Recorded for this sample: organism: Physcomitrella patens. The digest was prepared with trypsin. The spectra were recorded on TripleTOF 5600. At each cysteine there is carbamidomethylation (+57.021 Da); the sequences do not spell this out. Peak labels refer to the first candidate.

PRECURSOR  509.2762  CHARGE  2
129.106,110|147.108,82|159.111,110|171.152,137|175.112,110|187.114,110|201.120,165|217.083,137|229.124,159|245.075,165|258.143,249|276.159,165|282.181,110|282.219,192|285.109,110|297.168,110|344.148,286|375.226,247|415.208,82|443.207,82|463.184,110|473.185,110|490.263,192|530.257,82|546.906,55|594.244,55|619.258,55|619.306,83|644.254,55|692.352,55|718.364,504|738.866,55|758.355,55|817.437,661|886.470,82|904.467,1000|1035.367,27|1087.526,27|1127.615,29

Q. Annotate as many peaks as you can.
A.
276.159  y2 +EK
375.226  y3 +V
490.263  y4 +D
619.306  y5 +E
718.364  y6 +V
817.437  y7 +V
904.467  y8 +S
201.120  b2 +IS
258.143  y2-H2O
886.470  y8-H2O
282.181  b3-H2O
344.148  internal VED

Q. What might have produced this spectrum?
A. ISVVEDVEK, 99%

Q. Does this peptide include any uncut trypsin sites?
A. There are none.

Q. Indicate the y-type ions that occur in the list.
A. y2, y3, y4, y5, y6, y7 and y8.

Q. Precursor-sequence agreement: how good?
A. That is an error of -1.1 ppm, since the calculated m/z is 509.2768.

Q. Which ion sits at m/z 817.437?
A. That's y7 at m/z 817.437, in other words the last 7 residues (VVEDVEK), charge 1+.